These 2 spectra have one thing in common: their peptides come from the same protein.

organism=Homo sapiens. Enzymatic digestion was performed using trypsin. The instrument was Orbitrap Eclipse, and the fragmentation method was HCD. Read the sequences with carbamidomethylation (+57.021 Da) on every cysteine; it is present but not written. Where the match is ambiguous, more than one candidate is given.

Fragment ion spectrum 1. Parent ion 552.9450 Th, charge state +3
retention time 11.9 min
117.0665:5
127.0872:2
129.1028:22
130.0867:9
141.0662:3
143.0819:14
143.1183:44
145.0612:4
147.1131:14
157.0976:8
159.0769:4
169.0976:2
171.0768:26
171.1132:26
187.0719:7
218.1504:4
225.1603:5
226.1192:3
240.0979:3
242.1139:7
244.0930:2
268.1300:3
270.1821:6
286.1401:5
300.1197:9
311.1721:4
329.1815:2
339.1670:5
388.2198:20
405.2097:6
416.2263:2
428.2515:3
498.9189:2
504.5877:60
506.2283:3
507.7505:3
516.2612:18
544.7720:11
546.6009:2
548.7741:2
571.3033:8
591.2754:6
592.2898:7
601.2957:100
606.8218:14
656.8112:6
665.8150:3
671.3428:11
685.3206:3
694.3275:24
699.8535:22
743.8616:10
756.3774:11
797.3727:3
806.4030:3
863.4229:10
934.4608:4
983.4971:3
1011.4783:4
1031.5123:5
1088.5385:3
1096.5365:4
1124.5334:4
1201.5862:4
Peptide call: GLVGEP(+15.99)GPAGSKGESGNK
Probability correct: 90%
Ion assignments: internal GS-CO = 117.0665, y1-H2O = 129.1028, y1-NH3 = 130.0867, internal P(+15.99)G-CO = 143.0819, a2 = 143.1183, internal GS = 145.0612, y1 = 147.1131, internal VG = 157.0976, internal GE-CO = 159.0769, internal PA = 169.0976, internal P(+15.99)G = 171.0768, b2 = 171.1132, internal GE = 187.0719, internal GPA = 226.1192, internal P(+15.99)GP = 268.1300, b3 = 270.1821, internal VGE = 286.1401, internal GEP(+15.99) = 300.1197, internal P(+15.99)GPA = 339.1670, y4 = 405.2097, y11-NH3++ = 507.7505, y11++ = 516.2612, y12++ = 544.7720, y6 = 591.2754, y13-H2O++ = 592.2898, y13++ = 601.2957, y14-H2O++ = 656.8112, y14++ = 665.8150, y15-H2O++ = 685.3206, y15++ = 694.3275, y16++ = 743.8616, y8 = 806.4030, y9 = 863.4229, y10 = 934.4608, y11 = 1031.5123, y12 = 1088.5385, y13 = 1201.5862

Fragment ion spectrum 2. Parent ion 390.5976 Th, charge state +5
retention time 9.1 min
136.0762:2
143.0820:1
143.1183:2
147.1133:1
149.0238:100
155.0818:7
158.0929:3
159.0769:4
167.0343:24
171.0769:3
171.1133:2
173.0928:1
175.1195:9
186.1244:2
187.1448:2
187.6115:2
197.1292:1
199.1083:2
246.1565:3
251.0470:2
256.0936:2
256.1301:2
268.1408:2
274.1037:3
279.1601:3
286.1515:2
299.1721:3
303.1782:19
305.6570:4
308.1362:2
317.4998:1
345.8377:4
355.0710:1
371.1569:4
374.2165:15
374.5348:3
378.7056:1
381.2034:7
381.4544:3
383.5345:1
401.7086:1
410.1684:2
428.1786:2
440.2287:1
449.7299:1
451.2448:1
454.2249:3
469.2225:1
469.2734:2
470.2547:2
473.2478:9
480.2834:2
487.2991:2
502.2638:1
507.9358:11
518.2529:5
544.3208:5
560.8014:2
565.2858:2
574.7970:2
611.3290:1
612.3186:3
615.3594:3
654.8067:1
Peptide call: GPTGDP(+15.99)GKNGDKGHAGLAGAR
Probability correct: 85%
Ion assignments: b2 = 155.0818, y1-NH3 = 158.0929, y1 = 175.1195, y4++ = 187.6115, y2 = 246.1565, internal TGD-H2O = 256.0936, b3 = 256.1301, internal TGD = 274.1037, y3-NH3 = 286.1515, internal P(+15.99)GK = 299.1721, y3 = 303.1782, internal PTGD = 371.1569, y4 = 374.2165, b5-H2O = 410.1684, b5 = 428.1786, y14+++ = 451.2448, b15+++ = 469.2225, y10++ = 469.2734, y15+++ = 470.2547, y5 = 487.2991, y16+++ = 507.9358, y6 = 544.3208, y18+++ = 565.2858, y13++ = 612.3186, y7 = 615.3594

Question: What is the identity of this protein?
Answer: Collagen alpha-2(I) chain (COL1A2, P08123).

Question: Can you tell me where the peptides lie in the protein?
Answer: GLVGEPGPAGSKGESGNK (343-360), GPTGDPGKNGDKGHAGLAGAR (499-519).

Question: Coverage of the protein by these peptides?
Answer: The coverage comes to 39 of 1366 residues, or 3%.